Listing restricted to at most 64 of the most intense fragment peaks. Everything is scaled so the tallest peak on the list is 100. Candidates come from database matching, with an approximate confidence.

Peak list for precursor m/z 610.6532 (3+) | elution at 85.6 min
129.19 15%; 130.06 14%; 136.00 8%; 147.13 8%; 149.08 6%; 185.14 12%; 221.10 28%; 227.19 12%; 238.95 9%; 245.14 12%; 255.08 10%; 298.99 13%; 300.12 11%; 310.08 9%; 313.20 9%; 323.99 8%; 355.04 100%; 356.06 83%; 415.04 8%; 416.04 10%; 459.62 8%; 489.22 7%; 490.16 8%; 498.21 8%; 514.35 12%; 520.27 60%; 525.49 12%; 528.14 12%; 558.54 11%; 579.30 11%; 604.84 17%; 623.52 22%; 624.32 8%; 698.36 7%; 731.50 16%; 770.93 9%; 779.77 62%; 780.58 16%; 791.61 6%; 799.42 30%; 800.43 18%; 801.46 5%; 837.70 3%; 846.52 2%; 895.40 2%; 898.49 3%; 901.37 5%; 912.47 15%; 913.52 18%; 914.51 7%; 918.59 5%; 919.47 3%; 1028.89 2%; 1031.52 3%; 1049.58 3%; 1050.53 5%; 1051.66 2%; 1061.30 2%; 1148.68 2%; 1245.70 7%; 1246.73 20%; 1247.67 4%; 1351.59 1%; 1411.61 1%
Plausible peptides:
1. (+42.01)-DDPSKPVHLTAFLGYK (prob. 0.80)
Matched peaks:
129.19 → y1-H2O
136.00 → imm Y
147.13 → y1
245.14 → a2
255.08 → b2-H2O
310.08 → y2
416.04 → y11^3
459.62 → b8^2
520.27 → y14^3
525.49 → y9^2
558.54 → y15^3 or b10-NH3^2
604.84 → precursor-H2O^3
623.52 → y11^2
698.36 → y6
770.93 → y14-NH3^2 or y14-H2O^2
779.77 → y14^2
799.42 → y7
800.43 → y7 13C
895.40 → y8-NH3
901.37 → b8-NH3
912.47 → y8
918.59 → b8
919.47 → b8 13C
1031.52 → b9
1049.58 → y9
1148.68 → y10
1245.70 → y11

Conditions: This sample is of Danio rerio origin. Recorded for this sample: material: extracellular vesicles. The digesting enzyme was trypsin. Instrument = LTQ Orbitrap; fragmentation = HCD. MS2 resolution: low (0.5 m/z tolerance).